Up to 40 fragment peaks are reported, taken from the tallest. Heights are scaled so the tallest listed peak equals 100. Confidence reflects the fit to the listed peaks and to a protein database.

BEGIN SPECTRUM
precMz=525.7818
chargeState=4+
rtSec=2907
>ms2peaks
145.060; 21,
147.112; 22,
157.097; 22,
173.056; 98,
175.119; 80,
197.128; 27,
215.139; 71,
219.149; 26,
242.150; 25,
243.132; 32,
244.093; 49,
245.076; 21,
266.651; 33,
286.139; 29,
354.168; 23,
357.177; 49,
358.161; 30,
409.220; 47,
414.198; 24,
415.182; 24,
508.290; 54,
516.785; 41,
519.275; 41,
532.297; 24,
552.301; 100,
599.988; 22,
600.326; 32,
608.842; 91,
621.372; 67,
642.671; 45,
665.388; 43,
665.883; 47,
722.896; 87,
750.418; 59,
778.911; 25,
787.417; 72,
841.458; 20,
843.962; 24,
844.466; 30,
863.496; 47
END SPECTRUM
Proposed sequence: (+43.01)-IQELEDLLAKEKDNSRR
How sure: almost certain, 99%
Next best: -
Mods: carbamylation on the N-terminus
Precursor error: +0.5 ppm
Protein match: Lamin-B1 (LMNB1, P20700)
Position in protein: 321-337
Organism: Homo sapiens
Order not fixed by the main ion series: Q2-E3, K10-D13, N14-R16
Peaks accounted for: 157.097 b(1); 175.119 y(1); 215.139 int. EL-CO; 243.132 int. EL; 245.076 int. ED; 266.651 y(4)^2; 358.161 int. LED; 414.198 b(3); 516.785 y(8)^2; 532.297 y(4); 552.301 y(9)^2; 600.326 y(10)-NH3^2; 608.842 y(10)^2; 642.671 b(16)^3; 665.388 y(11)^2; 722.896 y(12)^2; 778.911 y(13)-NH3^2; 787.417 y(13)^2; 843.962 y(14)^2; 844.466 y(14)^2 13C

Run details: Species of origin: Homo sapiens. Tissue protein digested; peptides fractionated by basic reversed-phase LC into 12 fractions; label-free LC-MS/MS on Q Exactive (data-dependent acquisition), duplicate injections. Conditions of this sample: material: lung tissue; clinical group: lung squamous cell carcinoma tumor; method: label-free LC-MS/MS, Q Exactive, basic reversed-phase fractionation; fraction: bRPLC fraction 07. Protein digestion was performed with trypsin. The spectra were recorded with HCD fragmentation.